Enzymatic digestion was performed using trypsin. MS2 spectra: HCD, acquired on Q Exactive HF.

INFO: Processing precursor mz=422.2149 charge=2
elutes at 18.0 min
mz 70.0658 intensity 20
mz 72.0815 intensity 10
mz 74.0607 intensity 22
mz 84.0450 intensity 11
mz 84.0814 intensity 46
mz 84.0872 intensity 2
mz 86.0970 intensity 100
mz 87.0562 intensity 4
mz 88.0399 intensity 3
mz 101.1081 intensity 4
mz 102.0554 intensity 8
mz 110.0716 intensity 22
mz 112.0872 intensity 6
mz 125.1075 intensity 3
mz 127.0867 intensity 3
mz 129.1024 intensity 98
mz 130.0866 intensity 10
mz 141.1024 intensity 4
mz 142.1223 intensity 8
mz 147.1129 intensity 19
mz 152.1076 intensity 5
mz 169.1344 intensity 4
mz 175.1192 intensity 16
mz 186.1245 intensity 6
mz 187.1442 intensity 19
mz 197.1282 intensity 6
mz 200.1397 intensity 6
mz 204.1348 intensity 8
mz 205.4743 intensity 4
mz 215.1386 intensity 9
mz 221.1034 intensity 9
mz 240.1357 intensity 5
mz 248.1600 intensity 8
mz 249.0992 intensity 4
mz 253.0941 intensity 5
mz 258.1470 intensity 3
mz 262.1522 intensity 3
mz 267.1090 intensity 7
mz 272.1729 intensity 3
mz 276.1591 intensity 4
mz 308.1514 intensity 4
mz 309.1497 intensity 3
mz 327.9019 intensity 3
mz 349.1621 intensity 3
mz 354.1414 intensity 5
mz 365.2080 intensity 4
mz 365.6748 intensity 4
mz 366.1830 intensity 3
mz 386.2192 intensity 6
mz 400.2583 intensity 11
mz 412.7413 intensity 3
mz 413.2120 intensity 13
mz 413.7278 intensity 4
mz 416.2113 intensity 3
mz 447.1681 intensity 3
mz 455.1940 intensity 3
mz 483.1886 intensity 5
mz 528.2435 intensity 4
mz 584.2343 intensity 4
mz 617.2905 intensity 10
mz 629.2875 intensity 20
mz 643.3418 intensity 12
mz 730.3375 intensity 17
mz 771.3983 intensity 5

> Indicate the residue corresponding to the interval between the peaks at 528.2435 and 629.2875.
Delta = 101.0440; match: threonine (T) (residue mass 101.0477).

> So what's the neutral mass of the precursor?
The expression (m/z − 1.00728) × 2 evaluates to 842.415 Da.

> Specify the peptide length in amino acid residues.
Length: 7 residues.

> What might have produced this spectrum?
{"LTTDHEK": 0.99}

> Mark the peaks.
y1 147.1129 | y2 276.1591 | y3 413.2120 | y4 528.2435 | y5 629.2875 | y6 730.3375 | y6++ 365.6748 | b2 215.1386 | b6++ 349.1621 | y1-H2O 129.1024 | y1-NH3 130.0866 | y2-H2O 258.1470 | b2-H2O 197.1282 | a2 187.1442 | internal TDH 354.1414 | Imm-T 74.0607 | Imm-E-H2O 84.0450 | Imm-K-NH3 84.0814 | Imm-L/I 86.0970 | Imm-D 88.0399 | Imm-K 101.1081 | Imm-E 102.0554 | Imm-H 110.0716

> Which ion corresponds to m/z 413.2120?
The ion at m/z 413.2120 is y3, corresponding to the last 3 residues (HEK), charge 1+.

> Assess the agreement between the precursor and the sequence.
Theoretical m/z 422.2140; mass error +2.2 ppm.

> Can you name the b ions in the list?
b2 and b6.